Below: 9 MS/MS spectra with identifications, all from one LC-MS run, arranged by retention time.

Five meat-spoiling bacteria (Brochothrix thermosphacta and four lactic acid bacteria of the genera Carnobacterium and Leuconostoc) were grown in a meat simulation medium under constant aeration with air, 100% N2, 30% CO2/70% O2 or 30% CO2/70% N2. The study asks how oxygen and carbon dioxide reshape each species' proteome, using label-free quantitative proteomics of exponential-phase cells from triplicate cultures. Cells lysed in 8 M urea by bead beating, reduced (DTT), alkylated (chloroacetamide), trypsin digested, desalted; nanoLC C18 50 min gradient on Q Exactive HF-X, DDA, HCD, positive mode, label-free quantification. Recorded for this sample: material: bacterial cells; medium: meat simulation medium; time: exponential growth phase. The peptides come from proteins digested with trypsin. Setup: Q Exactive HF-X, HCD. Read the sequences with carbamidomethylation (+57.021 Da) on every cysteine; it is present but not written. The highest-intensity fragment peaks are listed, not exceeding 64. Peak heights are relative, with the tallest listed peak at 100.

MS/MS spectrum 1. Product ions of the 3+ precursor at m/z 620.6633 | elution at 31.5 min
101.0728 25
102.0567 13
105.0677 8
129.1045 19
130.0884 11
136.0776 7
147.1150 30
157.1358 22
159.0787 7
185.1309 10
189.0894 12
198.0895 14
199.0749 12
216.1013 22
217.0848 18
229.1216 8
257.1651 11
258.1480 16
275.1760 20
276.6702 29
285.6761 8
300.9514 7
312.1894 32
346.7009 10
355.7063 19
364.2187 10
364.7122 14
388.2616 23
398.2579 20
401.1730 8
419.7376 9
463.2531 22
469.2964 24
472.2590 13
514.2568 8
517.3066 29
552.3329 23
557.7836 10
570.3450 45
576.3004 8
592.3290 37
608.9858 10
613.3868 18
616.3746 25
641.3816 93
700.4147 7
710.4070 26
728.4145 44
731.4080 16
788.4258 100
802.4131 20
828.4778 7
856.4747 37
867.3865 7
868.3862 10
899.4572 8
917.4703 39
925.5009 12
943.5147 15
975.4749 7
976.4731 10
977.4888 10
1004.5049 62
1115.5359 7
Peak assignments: y1 +K = 147.1150 | y2 +Q = 275.1760 | y3 +L = 388.2616 | y4 +E = 517.3066 | y5 +V = 616.3746 | y6 +D = 731.4080 | y7 +G = 788.4258 | y8 +E = 917.4703 | y9 +S = 1004.5049 | b3 +RIQ = 398.2579 | b4 +A = 469.2964 | b5 +T = 570.3450 | b5++ = 285.6761 | b6 +A = 641.3816 | b7 +S = 728.4145 | b7++ = 364.7122 | b8 +Q = 856.4747 | b9 +S = 943.5147 | b9++ = 472.2590 | y1-H2O = 129.1045 | y1-NH3 = 130.0884 | y2-H2O = 257.1651 | y2-NH3 = 258.1480 | y8-H2O = 899.4572 | y10-NH3 = 1115.5359 | y10-H2O++ = 557.7836 | b5-H2O = 552.3329 | b5-H2O++ = 276.6702 | b6-H2O++ = 312.1894 | b7-H2O = 710.4070 | b7-H2O++ = 355.7063 | b8-H2O++ = 419.7376 | b9-H2O = 925.5009 | b9-H2O++ = 463.2531 | a6 = 613.3868 | a8 = 828.4778 | int(AS) = 159.0787 | int(SE-CO) = 189.0894 | int(SQ-H2O) = 198.0895 | int(SE-H2O) = 199.0749 | int(SQ) = 216.1013 | int(SE) = 217.0848 | int(VE) = 229.1216 | int(EGDV) = 401.1730 | Q immonium = 101.0728 | E immonium = 102.0567
Candidate: RIQATASQSEGDVELQK (confident)
Modifications: none
Molecular formula: C76H130N24O30
Precursor mass error: +15.9 ppm
Intensity explained: 84%

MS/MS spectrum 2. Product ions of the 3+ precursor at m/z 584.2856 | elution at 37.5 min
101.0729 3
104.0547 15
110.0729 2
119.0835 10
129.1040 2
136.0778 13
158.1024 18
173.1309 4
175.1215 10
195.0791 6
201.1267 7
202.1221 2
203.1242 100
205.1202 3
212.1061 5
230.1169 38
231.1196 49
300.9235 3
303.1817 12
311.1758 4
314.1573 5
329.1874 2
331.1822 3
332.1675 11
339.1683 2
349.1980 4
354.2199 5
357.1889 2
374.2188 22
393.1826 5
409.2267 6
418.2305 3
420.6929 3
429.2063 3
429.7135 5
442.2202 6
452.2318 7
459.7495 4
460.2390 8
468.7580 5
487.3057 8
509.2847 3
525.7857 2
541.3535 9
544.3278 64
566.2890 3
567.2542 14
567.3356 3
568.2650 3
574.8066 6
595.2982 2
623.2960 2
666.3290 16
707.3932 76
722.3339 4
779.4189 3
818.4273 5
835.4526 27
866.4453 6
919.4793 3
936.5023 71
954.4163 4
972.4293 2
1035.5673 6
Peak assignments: y1 +R = 175.1215 | y3 +YN = 452.2318 | y4 +D = 567.2542 | y5 +V = 666.3290 | y6 +L = 779.4189 | y7 +S = 866.4453 | b7 = 722.3339 | b9 +YS = 972.4293 | b9-H2O = 954.4163 | H immonium = 110.0729 | Y immonium = 136.0778
Candidate: LNHEGNGYSLVDYNR (probable)
Modifications: none
Molecular formula: C75H111N23O26
Precursor mass error: +15.9 ppm
Intensity explained: 11%
Further peaks fit a co-eluting peptide: MVTQYGIAGAR, charge 2, m/z 583.81; its peaks: b2 = 231.1196 | y3 = 303.1817 | b3 = 332.1675 | y4 = 374.2188 | y5 = 487.3057 | y6 = 544.3278 | b5 = 623.2960 | y7 = 707.3932 | y8 = 835.4526 | y9 = 936.5023 | y10 = 1035.5673

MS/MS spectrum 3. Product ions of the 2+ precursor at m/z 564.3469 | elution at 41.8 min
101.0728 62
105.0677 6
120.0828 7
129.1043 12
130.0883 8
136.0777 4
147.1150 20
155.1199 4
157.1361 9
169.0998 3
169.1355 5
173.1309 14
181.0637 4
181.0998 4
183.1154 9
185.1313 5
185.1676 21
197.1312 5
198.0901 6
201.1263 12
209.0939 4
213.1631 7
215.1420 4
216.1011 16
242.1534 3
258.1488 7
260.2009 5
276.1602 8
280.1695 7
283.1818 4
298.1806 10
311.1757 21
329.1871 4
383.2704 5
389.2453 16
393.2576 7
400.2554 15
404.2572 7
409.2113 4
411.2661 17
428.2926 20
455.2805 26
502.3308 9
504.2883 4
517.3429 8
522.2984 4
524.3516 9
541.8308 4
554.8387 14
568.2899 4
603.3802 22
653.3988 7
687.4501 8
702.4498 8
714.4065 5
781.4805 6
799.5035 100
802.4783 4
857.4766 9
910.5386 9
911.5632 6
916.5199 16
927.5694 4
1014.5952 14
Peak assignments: y1 +K = 147.1150 | y2 +E = 276.1602 | y3 +I = 389.2453 | y4 +I = 502.3308 | y5 +T = 603.3802 | y6 +V = 702.4498 | y7 +P = 799.5035 | y7++ = 400.2554 | y8 +Q = 927.5694 | y9 +S = 1014.5952 | b2 +IS = 201.1263 | b3 +Q = 329.1871 | y1-H2O = 129.1043 | y1-NH3 = 130.0883 | y2-H2O = 258.1488 | y8-NH3 = 910.5386 | y8-H2O++ = 455.2805 | b2-H2O = 183.1154 | b3-H2O = 311.1757 | b4-NH3 = 409.2113 | a2 = 173.1309 | int(PV-CO) = 169.1355 | int(PV) = 197.1312 | int(SQ-H2O) = 198.0901 | int(TI) = 215.1420 | int(SQ) = 216.1011 | int(PVT-H2O) = 280.1695 | int(PVT) = 298.1806 | int(PVTI) = 411.2661 | int(PVTII) = 524.3516 | int(PVTIIE) = 653.3988 | Q immonium = 101.0728
Candidate: ISQPVTIIEK (confident)
Modifications: none
Molecular formula: C51H90N12O16
Precursor mass error: +17.3 ppm
Intensity explained: 69%

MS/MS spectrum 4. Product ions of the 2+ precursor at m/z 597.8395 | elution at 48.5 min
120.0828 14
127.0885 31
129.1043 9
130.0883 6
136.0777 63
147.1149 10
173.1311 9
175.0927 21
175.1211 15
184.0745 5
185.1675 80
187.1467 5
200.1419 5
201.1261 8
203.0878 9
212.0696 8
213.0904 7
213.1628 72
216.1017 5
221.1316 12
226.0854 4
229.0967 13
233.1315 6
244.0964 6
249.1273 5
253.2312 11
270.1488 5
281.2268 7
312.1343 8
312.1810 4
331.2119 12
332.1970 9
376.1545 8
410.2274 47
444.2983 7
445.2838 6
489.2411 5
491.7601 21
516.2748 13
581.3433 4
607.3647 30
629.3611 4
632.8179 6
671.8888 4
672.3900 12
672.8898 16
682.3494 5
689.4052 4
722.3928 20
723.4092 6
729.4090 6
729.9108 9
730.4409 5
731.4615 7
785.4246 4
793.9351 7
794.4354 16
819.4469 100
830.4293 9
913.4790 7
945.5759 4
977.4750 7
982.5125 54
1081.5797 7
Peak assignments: y1 +R = 175.1211 | y3 +GV = 331.2119 | y4 +I = 444.2983 | y5 +Y = 607.3647 | y6 +D = 722.3928 | y7 +P = 819.4469 | y7++ = 410.2274 | y8 +Y = 982.5125 | y8++ = 491.7601 | y9 +V = 1081.5797 | b2 +IV = 213.1628 | a2 = 185.1675 | int(PD) = 213.0904 | int(YPD) = 376.1545 | int(PDYI) = 489.2411 | Y immonium = 136.0777
Candidate: IVYPDYIGVR (confident)
Modifications: none
Molecular formula: C57H87N13O15
Precursor mass error: +16.7 ppm
Intensity explained: 58%

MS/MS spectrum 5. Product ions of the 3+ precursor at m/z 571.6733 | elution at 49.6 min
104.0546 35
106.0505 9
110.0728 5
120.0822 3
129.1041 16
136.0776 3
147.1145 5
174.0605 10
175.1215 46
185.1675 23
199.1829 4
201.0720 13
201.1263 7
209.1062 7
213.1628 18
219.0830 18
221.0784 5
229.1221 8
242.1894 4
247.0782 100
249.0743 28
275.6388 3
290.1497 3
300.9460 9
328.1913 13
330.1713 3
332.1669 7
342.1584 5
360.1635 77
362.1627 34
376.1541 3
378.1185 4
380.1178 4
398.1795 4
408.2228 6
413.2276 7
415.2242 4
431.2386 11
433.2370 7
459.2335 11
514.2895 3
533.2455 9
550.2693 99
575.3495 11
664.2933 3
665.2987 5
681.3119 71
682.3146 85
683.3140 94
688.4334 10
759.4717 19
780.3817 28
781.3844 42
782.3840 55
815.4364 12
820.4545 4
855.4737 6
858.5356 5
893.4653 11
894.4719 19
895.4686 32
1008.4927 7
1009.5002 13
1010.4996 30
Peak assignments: y1 +K = 147.1145 | y5 = 575.3495 | y6 +L = 688.4334 | y7 +A = 759.4717 | y8 +V = 858.5356 | b2 +IK = 242.1894 | b8 = 855.4737 | y1-H2O = 129.1041
Candidate: IKTPTGQEVALSELVK (probable)
Modifications: none
Molecular formula: C76H133N19O25
Precursor mass error: +15.2 ppm
Intensity explained: 6%

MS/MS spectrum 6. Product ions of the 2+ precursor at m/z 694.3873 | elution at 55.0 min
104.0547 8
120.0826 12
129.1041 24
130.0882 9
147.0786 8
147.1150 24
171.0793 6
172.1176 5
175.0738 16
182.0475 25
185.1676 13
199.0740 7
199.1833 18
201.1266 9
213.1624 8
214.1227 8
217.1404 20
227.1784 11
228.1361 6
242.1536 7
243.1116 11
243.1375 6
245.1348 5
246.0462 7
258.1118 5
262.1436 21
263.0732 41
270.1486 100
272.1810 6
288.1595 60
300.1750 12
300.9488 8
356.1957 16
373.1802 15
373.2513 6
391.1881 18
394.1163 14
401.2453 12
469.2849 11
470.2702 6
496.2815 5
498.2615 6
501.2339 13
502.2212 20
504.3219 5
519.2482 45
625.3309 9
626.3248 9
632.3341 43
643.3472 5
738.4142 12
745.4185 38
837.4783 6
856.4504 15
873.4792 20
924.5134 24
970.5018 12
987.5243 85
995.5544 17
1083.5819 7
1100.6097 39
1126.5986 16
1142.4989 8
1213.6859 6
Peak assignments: y1 +K = 147.1150 | y2 +D = 262.1436 | y3 +E = 391.1881 | y4 +Q = 519.2482 | y5 +I = 632.3341 | y6 +L = 745.4185 | y7 +Q = 873.4792 | y8 +N = 987.5243 | y9 +L = 1100.6097 | y10 +L = 1213.6859 | b2 +SS = 175.0738 | b3 +L = 288.1595 | b4 +L = 401.2453 | b6 +NQ = 643.3472 | y1-H2O = 129.1041 | y1-NH3 = 130.0882 | y3-H2O = 373.1802 | y4-H2O = 501.2339 | y4-NH3 = 502.2212 | y7-NH3 = 856.4504 | y8-NH3 = 970.5018 | y9-NH3 = 1083.5819 | b3-H2O = 270.1486 | b5-NH3 = 498.2615 | b6-NH3 = 626.3248 | a2 = 147.0786 | a4 = 373.2513 | int(LL-CO) = 199.1833 | int(SL) = 201.1266 | int(LL) = 227.1784 | int(LN) = 228.1361 | int(QL) = 242.1536 | int(NQ) = 243.1116 | int(QE) = 258.1118 | int(LNQ) = 356.1957 | int(LLNQ) = 469.2849
Candidate: SSLLNQLIQEDK (confident)
Modifications: none
Molecular formula: C59H102N16O22
Precursor mass error: +17.7 ppm
Intensity explained: 71%
Further peaks fit a co-eluting peptide: DM(ox)MASVLETTFK, charge 2, m/z 694.84; its peaks: b2 = 263.0732 | b3 = 394.1163 | y4 = 496.2815 | y5 = 625.3309 | y6 = 738.4142 | y7 = 837.4783 | y8 = 924.5134 | y9 = 995.5544 | y10 = 1126.5986

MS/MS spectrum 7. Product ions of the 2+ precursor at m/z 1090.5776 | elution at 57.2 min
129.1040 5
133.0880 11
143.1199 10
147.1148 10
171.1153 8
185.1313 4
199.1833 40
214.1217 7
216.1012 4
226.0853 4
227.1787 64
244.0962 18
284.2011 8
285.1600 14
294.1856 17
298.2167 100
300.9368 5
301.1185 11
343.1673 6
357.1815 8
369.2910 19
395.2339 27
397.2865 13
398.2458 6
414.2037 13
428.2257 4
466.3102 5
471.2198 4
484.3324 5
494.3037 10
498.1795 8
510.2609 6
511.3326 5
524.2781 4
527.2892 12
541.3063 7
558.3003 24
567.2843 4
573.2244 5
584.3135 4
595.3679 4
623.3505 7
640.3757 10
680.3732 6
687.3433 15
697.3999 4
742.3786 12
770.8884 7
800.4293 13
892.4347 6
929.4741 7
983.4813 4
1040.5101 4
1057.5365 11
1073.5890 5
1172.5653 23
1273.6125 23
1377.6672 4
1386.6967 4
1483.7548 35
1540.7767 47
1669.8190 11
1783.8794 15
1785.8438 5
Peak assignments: y1 +K = 147.1148 | y2 +F = 294.1856 | y3 +T = 395.2339 | y4 +Y = 558.3003 | y5 +E = 687.3433 | y6 +L = 800.4293 | y7 +E = 929.4741 | y8 +Q = 1057.5365 | y9 +D = 1172.5653 | y10 +T = 1273.6125 | y11 +L = 1386.6967 | y12 +P = 1483.7548 | y12++ = 742.3786 | y13 +G = 1540.7767 | y13++ = 770.8884 | y14 +E = 1669.8190 | y15++ +N = 892.4347 | b2 +LI = 227.1787 | b3 +A = 298.2167 | b4 +V = 397.2865 | b5 +N = 511.3326 | b6 +E = 640.3757 | b7 +G = 697.3999 | y1-H2O = 129.1040 | y8-NH3 = 1040.5101 | b5-NH3 = 494.3037 | b6-NH3 = 623.3505 | b7-NH3 = 680.3732 | a2 = 199.1833 | a4 = 369.2910 | int(AV-CO) = 143.1199 | int(AV) = 171.1153 | int(IA) = 185.1313 | int(VN) = 214.1217 | int(NE-CO) = 216.1012 | int(NE-H2O) = 226.0853 | int(NE) = 244.0962 | int(IAV) = 284.2011 | int(AVN) = 285.1600 | int(NEG) = 301.1185 | int(VNE) = 343.1673 | int(IAVN) = 398.2458 | int(AVNE) = 414.2037
Candidate: LIAVNEGPLTDQELEYTFK (confident)
Modifications: none
Molecular formula: C99H154N22O33
Precursor mass error: +16.4 ppm
Intensity explained: 84%

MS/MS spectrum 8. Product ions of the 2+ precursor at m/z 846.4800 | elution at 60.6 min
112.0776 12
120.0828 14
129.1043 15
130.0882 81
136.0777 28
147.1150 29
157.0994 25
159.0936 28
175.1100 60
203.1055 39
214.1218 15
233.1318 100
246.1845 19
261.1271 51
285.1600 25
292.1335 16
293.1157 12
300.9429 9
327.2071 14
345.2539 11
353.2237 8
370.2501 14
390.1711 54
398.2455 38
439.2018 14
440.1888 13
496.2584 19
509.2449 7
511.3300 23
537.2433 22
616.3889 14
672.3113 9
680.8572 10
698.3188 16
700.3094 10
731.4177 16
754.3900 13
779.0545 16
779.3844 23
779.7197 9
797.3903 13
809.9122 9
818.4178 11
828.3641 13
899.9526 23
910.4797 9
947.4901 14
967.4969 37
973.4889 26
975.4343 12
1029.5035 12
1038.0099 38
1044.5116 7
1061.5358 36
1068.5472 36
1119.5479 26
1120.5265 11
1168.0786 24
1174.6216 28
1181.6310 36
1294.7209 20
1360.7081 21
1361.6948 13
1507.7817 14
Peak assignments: y4 = 496.2584 | y6 +SD = 698.3188 | y7 +V = 797.3903 | y8 +L = 910.4797 | y9 +G = 967.4969 | y10 +T = 1068.5472 | y11 +L = 1181.6310 | y12 +I = 1294.7209 | b3 +AAA = 214.1218 | b4 +A = 285.1600 | b5 +L = 398.2455 | b6 +I = 511.3300 | y7-H2O = 779.3844 | y14-NH3++ = 731.4177 | a5 = 370.2501 | int(AAAL) = 327.2071 | Y immonium = 136.0777
Candidate: AAAALILTGLVSDGYTR (confident)
Modifications: none
Molecular formula: C75H126N20O24
Precursor mass error: +11.9 ppm
Intensity explained: 26%
Further peaks fit a co-eluting peptide: TTPYEFYQFWLNTDDRDVVK, charge 3, m/z 846.42; its peaks: y1 = 147.1150 | b2 = 203.1055 | y2 = 246.1845 | y3 = 345.2539 | y5 = 616.3889 | y8 = 947.4901 | y9 = 1061.5358 | y10 = 1174.6216 | y11 = 1360.7081 | y12 = 1507.7817

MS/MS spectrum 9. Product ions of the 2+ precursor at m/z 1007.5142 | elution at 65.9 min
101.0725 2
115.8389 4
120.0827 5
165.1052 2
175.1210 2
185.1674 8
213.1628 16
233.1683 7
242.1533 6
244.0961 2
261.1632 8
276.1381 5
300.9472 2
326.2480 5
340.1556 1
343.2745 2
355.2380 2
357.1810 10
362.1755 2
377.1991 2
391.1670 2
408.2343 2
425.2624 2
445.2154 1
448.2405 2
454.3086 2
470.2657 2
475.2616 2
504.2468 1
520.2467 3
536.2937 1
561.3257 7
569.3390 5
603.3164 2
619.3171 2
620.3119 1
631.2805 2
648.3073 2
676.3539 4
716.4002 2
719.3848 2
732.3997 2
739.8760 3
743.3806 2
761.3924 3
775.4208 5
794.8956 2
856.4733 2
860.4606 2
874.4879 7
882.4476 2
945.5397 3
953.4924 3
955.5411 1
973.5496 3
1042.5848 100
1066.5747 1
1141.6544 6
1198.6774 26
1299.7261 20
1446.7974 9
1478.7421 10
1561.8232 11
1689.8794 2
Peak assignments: y7 = 719.3848 | y8 +Y = 882.4476 | y9 +A = 953.4924 | y10 +I = 1066.5747 | y14 = 1478.7421 | y14++ = 739.8760 | b2 +FI = 261.1632 | b3 +F = 408.2343 | b4 +Q = 536.2937 | y15-H2O++ = 794.8956 | a2 = 233.1683 | Q immonium = 101.0725 | F immonium = 120.0827
Candidate: FIFQPGEEIAYGAAEMLK (probable)
Modifications: none
Molecular formula: C94H140N20O27S
Precursor mass error: +11.0 ppm
Intensity explained: 13%
Further peaks fit a co-eluting peptide: VILQDFTGVPAVVDLAAMR, charge 2, m/z 1008.07; its peaks: y1 = 175.1210 | b2 = 213.1628 | b3 = 326.2480 | y3 = 377.1991 | y4 = 448.2405 | b4 = 454.3086 | y5 = 561.3257 | b5 = 569.3390 | y6 = 676.3539 | y7 = 775.4208 | y8 = 874.4879 | b9 = 973.5496 | y10 = 1042.5848 | y11 = 1141.6544 | y12 = 1198.6774 | y13 = 1299.7261 | y14 = 1446.7974 | y15 = 1561.8232 | y16 = 1689.8794